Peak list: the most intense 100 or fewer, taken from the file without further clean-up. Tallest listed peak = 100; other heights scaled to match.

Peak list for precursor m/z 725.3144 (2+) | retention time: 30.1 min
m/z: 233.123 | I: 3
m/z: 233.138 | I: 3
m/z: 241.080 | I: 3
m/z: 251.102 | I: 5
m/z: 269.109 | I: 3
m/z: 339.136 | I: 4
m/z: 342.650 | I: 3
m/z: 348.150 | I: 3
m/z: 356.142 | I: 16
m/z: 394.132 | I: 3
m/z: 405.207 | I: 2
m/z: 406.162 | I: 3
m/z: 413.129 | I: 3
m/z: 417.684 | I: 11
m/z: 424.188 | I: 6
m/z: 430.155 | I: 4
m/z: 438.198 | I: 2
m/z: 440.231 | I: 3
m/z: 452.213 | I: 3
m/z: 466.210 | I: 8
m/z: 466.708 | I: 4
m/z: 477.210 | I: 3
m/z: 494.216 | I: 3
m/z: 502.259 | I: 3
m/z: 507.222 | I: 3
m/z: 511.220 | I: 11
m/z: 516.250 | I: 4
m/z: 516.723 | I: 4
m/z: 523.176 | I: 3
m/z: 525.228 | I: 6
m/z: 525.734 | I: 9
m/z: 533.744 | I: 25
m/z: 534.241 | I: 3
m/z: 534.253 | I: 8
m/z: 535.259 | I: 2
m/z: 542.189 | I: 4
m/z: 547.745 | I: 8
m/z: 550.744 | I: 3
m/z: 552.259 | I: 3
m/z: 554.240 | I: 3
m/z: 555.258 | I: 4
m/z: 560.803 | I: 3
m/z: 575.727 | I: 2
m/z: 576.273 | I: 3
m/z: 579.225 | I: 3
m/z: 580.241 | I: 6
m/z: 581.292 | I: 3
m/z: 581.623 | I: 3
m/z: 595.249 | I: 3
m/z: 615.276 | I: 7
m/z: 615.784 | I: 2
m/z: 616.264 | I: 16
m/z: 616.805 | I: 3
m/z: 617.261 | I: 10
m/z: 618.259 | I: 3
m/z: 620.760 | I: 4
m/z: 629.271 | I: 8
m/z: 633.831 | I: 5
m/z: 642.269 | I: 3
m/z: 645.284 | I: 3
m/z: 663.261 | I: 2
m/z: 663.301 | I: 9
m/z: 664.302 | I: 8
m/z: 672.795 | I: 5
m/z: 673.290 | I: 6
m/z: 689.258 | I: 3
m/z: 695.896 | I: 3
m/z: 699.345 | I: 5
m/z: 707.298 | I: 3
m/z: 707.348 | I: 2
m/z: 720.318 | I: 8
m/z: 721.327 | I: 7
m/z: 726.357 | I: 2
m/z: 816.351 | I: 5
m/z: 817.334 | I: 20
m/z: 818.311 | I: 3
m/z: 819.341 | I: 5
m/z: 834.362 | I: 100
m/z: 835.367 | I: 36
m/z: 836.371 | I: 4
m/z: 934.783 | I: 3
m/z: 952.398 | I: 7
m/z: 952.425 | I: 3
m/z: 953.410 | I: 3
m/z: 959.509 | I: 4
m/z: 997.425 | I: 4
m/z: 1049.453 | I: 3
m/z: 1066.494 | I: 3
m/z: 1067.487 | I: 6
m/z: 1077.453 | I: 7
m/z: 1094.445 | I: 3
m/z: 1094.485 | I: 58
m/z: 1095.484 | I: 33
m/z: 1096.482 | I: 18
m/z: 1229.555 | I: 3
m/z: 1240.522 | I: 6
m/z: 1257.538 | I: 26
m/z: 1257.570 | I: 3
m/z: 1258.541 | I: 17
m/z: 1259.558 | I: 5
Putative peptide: KFEEEGNPYYSS
Reliability: 99%
Precursor mass error: +3.2 ppm | Share of listed intensity explained: 66% | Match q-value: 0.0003 | Organism: Homo sapiens | Precursor neutral mass: 1448.614 Da | Order not fixed by the main ion series: K1-E3
Peak assignments:
y3+: 356.14
y5+: 616.26
b3+: 405.21
b4+: 534.25
b5+: 663.30
b6+: 720.32
b7+: 834.36
b7++: 417.68
b8++: 466.21
b9+: 1094.49
b9++: 547.75
b10+: 1257.54
b10++: 629.27
b11++: 672.80
b4-H2O+: 516.25
b5-H2O+: 645.28
b7-H2O+: 816.35
b7-NH3+: 817.33
b9-NH3+: 1077.45
b10-NH3+: 1240.52
b10-NH3++: 620.76
internal-YS: 251.10
internal-FEE: 406.16
internal-PYY: 424.19
internal-EEGN: 430.16
internal-PYYS: 511.22
b8++ iso1: 466.71
b4+ iso1: 535.26
b5+ iso1: 664.30
b6+ iso1: 721.33
b7+ iso1: 835.37
b7+ iso2: 836.37
b9+ iso1: 1095.48
b9+ iso2: 1096.48
b10+ iso1: 1258.54

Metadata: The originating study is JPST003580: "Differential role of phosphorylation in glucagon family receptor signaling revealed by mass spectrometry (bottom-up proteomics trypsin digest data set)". This one is from Homo sapiens. Sample details: strain: FreeStyle 293-F; material: cells; treatment: vehicle (DMSO); time: 10 min. The digest was prepared with trypsin.